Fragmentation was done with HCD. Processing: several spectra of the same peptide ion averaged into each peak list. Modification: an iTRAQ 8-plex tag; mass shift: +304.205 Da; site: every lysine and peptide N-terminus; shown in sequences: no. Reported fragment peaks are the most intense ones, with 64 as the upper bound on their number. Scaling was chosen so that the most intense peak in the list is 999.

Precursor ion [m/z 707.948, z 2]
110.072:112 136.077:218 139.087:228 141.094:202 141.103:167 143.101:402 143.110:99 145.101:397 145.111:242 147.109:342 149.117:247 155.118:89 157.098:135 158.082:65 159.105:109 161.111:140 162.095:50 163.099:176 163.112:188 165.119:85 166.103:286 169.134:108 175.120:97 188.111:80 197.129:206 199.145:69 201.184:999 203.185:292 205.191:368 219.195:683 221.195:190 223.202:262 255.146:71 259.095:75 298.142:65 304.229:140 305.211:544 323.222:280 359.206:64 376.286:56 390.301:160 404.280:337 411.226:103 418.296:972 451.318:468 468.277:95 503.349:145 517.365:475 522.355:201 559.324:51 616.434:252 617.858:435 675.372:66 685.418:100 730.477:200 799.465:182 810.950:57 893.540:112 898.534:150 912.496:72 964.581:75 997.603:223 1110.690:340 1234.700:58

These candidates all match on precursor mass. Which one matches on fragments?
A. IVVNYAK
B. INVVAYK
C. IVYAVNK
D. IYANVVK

Candidate A.

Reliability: very high, 99%
Annotation: 418.296 -> b1+, 305.211 -> cleaved tag, 517.365 -> b2+, 451.318 -> y1+, 616.434 -> b3+, 997.603 -> y6+, 136.077 -> immonium Y, 522.355 -> y2+, 730.477 -> b4+, 799.465 -> y4+, 390.301 -> a1+, 898.534 -> y5+, 893.540 -> b5+, 685.418 -> y3+, 964.581 -> b6+